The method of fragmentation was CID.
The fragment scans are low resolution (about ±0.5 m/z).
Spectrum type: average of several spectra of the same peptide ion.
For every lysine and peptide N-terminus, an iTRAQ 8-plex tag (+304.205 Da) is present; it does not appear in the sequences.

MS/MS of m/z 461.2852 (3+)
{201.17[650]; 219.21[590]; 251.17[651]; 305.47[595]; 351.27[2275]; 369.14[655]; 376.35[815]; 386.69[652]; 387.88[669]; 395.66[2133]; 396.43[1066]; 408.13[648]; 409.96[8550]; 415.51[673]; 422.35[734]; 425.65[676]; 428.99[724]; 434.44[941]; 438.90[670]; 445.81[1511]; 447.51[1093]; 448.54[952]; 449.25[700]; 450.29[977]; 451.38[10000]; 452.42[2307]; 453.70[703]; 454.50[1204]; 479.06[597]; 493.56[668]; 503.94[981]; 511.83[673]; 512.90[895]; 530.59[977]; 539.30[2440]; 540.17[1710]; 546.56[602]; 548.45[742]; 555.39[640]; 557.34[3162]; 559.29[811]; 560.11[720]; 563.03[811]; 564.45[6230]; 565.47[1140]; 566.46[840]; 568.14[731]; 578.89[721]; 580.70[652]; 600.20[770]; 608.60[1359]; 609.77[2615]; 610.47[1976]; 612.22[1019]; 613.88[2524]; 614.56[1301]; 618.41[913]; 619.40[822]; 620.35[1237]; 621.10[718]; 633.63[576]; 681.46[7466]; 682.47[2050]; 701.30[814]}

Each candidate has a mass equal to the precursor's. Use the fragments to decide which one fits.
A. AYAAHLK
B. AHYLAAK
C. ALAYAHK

A, peptide AYAAHLK. Matched b and y ions by option: 12 for A, 5 for B and 5 for C.

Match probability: 99%
Assigned peaks: 451.38 y1 | 409.96 b5(2+) | 681.46 b4 | 564.45 y2 | 539.30 b2 | 452.42 y1 iso1 | 351.27 y3(2+) | 682.47 b4 iso1 | 610.47 b3 | 565.47 y2 iso1 | 503.94 y6(2+) | 376.35 b1 | 422.35 y5(2+)